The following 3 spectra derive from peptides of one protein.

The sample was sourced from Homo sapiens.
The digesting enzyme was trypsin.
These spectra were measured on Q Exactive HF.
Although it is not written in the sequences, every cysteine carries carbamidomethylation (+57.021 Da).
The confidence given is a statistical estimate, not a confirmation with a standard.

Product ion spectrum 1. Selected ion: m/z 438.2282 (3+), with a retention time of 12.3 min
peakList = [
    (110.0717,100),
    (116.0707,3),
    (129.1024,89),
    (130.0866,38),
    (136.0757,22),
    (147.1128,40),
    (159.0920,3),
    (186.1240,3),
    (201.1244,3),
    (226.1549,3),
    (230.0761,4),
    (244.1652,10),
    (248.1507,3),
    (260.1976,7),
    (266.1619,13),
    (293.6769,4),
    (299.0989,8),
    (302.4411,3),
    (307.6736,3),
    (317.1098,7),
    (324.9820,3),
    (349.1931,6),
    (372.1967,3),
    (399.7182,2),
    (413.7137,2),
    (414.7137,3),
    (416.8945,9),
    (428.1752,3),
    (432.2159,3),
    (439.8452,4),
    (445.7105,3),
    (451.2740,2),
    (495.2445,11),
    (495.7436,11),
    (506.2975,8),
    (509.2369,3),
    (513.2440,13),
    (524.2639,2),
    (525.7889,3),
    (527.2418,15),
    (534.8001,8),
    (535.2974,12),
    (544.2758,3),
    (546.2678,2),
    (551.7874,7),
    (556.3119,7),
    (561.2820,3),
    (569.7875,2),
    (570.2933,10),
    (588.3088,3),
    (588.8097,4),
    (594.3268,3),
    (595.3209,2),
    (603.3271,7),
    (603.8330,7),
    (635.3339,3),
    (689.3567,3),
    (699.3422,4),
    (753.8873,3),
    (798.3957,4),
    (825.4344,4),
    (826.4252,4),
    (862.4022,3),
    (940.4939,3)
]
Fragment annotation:
mz,ion
110.0717,imm H
129.1024,y1-18
130.0866,y1-17
136.0757,imm Y
147.1128,y1
186.1240,int. KG
248.1507,b2-18
260.1976,y2
266.1619,b2
307.6736,b5^2
372.1967,b6^2
416.8945,precursor-64^3
445.7105,b7^2
451.2740,b4
495.7436,y7^2
506.2975,y4-64
524.2639,y8^2
527.2418,b8^2
556.3119,y9-64^2
570.2933,y4
588.3088,y9^2
588.8097,y9^2+i
699.3422,y5
826.4252,b7-64
862.4022,y6
Rank 1: HKGKYEM(ox)YLK
Reliability: 99%
Not ruled out: -

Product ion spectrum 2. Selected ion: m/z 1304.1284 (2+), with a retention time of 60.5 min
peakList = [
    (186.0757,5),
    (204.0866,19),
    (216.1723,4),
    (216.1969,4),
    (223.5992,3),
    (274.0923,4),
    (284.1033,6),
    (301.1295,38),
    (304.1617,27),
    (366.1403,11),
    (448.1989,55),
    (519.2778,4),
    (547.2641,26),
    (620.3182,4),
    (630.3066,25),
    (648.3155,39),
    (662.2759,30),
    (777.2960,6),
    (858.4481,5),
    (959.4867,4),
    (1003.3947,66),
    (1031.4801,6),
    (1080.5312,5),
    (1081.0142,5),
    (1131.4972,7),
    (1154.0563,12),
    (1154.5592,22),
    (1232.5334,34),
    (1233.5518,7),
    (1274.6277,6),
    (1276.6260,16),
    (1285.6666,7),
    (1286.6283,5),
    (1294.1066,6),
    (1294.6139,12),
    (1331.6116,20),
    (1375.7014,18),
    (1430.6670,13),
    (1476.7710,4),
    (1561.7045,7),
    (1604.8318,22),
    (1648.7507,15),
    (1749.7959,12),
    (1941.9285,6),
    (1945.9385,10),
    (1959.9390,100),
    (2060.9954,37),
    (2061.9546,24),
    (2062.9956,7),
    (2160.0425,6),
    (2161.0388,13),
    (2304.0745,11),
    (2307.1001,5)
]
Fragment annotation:
mz,ion
301.1295,b2
304.1617,y2
448.1989,b3
547.2641,b4
620.3182,a5
630.3066,b5-18
648.3155,b5
662.2759,y5
777.2960,y6
858.4481,b7
959.4867,b8
1003.3947,y8
1080.5312,y19^2
1131.4972,y9
1154.0563,y20^2
1154.5592,y20^2+i
1232.5334,y10
1276.6260,b11
1331.6116,y11
1375.7014,b12
1430.6670,y12
1476.7710,b13
1561.7045,y13
1604.8318,b14
1648.7507,y14
1749.7959,y15
1941.9285,y17-18
1945.9385,b17
1959.9390,y17
2060.9954,y18
2160.0425,y19
2161.0388,y19+i
2304.0745,b20
2307.1001,y20
Rank 1: YHFVTPLTSMVVTKPEDNEDER
Reliability: 99%
Not ruled out: -

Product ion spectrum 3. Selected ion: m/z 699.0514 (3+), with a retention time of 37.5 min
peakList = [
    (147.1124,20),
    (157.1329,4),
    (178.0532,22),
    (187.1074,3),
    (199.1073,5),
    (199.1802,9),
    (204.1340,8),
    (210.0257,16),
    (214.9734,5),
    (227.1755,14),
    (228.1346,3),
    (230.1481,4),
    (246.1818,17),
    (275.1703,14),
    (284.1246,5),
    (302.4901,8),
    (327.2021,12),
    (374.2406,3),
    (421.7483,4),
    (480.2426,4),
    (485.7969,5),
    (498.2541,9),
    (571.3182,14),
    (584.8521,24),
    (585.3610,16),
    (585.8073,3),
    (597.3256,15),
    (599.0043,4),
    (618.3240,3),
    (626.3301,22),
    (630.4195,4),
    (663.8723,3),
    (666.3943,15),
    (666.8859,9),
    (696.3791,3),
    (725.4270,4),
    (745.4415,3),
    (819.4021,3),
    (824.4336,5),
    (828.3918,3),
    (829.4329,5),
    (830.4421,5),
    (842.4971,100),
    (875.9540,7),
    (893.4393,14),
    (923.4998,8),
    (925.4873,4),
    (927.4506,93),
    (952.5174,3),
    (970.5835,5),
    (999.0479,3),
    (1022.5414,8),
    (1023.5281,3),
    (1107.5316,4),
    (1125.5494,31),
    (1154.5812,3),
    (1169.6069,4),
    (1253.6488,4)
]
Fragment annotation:
mz,ion
147.1124,y1
187.1074,b2
199.1073,int. PT
230.1481,int. TK
246.1818,y2
284.1246,b3-18
327.2021,int. PTK
421.7483,y8^2
485.7969,y9^2
498.2541,int. PDATL
571.3182,b5
584.8521,y11^2
597.3256,int. PDATLV
618.3240,b12-18^2
630.4195,y6
745.4415,y7
819.4021,b16^2
842.4971,y8
875.9540,b17^2
925.4873,b18^2
927.4506,b9
970.5835,y9
1107.5316,b11-18
1125.5494,b11
1253.6488,b12
Rank 1: VSDIRPGSDPTKPDATLVVK
Reliability: 99%
Not ruled out: -

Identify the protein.
Inter-alpha-trypsin inhibitor heavy chain H3 (ITIH3, Q06033).

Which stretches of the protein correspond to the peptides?
HKGKYEMYLK (163-172), YHFVTPLTSMVVTKPEDNEDER (592-613), VSDIRPGSDPTKPDATLVVK (821-840).

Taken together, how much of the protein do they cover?
The sequence coverage is 52 of 890 residues, equal to 6%.